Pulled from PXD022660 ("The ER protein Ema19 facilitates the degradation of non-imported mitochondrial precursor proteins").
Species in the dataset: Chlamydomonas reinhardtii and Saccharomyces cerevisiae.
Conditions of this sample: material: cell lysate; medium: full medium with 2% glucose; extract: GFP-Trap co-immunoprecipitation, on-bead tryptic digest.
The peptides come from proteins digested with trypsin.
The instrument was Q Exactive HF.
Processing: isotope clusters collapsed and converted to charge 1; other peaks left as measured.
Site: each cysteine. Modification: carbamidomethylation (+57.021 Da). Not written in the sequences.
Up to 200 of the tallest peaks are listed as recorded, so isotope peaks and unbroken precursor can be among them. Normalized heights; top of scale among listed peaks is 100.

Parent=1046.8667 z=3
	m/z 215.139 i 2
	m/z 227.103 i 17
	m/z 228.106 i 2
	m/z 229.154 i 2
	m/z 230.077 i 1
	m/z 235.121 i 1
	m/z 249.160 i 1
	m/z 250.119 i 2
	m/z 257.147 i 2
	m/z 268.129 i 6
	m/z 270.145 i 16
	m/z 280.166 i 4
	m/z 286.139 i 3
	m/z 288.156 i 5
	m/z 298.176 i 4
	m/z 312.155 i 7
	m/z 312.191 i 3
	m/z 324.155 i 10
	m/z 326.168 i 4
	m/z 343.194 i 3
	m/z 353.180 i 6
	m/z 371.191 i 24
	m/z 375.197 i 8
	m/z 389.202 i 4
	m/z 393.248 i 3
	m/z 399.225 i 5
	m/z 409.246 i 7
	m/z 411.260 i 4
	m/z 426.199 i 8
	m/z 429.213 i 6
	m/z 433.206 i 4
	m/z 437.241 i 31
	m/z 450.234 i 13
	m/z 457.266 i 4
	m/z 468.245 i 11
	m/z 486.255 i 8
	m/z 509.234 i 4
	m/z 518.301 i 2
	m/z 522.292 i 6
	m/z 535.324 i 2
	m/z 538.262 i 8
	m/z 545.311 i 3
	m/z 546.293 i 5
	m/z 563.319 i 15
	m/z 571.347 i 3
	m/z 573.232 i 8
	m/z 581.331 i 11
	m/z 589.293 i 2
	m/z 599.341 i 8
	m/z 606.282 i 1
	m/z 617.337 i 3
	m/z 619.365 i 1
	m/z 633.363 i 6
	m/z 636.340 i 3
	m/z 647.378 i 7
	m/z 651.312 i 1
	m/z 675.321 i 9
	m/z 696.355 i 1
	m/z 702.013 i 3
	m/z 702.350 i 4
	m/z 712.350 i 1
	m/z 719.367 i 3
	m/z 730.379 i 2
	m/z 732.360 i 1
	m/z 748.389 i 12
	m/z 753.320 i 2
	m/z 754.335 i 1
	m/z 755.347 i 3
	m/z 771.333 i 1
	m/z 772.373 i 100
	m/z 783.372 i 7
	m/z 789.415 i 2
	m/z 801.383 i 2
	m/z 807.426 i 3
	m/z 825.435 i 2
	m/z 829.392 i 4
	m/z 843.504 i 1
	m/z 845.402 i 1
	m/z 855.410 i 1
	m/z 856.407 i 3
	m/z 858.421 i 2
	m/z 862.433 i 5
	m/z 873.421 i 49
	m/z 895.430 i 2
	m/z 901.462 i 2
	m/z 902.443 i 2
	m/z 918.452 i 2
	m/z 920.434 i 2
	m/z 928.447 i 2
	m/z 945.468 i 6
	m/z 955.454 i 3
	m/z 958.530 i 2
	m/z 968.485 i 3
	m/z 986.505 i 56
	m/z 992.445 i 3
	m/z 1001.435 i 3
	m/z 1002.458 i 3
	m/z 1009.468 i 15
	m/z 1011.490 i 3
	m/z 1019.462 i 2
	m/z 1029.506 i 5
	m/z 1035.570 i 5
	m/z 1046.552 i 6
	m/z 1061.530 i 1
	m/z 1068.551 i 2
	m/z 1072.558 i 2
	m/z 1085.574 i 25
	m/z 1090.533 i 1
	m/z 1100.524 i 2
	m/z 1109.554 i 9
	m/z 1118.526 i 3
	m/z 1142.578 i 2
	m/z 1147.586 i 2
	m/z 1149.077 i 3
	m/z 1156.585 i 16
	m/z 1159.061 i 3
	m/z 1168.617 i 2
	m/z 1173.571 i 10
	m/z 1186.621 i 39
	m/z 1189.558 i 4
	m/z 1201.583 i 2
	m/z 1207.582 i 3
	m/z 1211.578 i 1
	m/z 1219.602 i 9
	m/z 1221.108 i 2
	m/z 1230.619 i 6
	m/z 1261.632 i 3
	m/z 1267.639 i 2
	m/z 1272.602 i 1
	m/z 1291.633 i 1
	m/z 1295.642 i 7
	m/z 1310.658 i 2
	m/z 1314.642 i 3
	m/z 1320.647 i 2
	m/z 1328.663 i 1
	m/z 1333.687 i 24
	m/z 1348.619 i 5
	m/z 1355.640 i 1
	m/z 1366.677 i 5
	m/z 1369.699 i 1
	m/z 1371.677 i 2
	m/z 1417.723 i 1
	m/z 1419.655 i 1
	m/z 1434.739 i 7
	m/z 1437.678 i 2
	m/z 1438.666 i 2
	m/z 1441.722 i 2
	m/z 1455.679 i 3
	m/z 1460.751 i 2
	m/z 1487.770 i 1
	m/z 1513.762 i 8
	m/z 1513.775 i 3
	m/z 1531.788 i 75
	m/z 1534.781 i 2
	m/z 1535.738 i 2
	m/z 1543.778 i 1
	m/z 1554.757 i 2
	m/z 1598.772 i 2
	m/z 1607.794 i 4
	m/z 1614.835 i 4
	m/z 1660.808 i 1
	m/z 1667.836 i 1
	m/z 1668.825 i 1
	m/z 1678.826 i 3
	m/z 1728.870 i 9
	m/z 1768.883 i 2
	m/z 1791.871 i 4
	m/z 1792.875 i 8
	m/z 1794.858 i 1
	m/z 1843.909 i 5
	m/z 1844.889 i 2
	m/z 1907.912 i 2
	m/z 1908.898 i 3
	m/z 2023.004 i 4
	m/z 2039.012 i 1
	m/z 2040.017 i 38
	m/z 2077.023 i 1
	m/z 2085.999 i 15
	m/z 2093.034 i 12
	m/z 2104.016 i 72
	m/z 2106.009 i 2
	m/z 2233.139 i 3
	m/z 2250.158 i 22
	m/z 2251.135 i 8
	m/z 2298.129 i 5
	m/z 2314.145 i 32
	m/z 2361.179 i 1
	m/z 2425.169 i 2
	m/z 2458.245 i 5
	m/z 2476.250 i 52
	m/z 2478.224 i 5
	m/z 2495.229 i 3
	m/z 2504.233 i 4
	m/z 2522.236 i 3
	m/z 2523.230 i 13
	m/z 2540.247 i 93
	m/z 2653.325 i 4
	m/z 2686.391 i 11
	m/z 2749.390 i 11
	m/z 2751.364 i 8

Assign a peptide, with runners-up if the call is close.
SLSTPIPEPLPVDNM[+15.9949]PTFTVLTPHYAER
Reliability: 0.99
Other possibilities: none

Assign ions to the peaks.
772.373: y6, 2540.247: y22, 1531.788: y13, 2104.016: y18, 986.505: y8, 2476.250: y22-64, 873.421: y7, 1186.621: y10, 2040.017: y18-64, 2314.145: y20, 437.241: PIPE internal, 1085.574: y9, 371.191: b4-18, 1333.687: y11, 2250.158: y20-64, 227.103: PE internal, 270.145: b3-18, 2085.999: y18-18, 2523.230: y22-17, 468.245: b5-18, 2686.391: y24-64, 581.331: b6-18, 324.155: PEP internal, 675.321: y5, 1728.870: y15-64, 426.199: PVDN internal, 573.232: PVDNM[+15.9949] internal, 1792.875: y15, 538.262: y4, 486.255: b5, 599.341: b6, 375.197: y3, 1434.739: y12, 647.378: PIPEPL internal, 409.246: TPIP internal, 312.155: PVD internal, 268.129: STP-18 internal, 522.292: PLPVD internal, 633.363: PEPLPV internal, 288.156: b3, 1035.570: b10, 546.293: PTFTV internal, 399.225: LSTP internal, 1607.794: b15, 1614.835: y14-64, 389.202: b4, 2653.325: y23, 411.260: VLTP internal, 1149.077: y20-17(2+), 1513.775: y13-18, 312.191: TPI internal, 755.347: y6-17, 1678.826: y14, 571.347: a6, 286.139: STP internal, 2522.236: y22-18, 807.426: b8-18, 1261.632: y22-18(2+), 825.435: b8, 1068.551: y9-17, 1168.617: y10-18, 2425.169: y21-18, 1460.751: b14, 228.106: PE internal iso1, 215.139: LT internal, 855.410: y7-18, 230.077: DN internal, 235.121: PH internal, 1660.808: y14-18

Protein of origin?
1,3-beta-glucan synthase component FKS1 (FKS1, P38631, Saccharomyces cerevisiae), residues 825 to 852 (other genes whose proteins hold it: 1).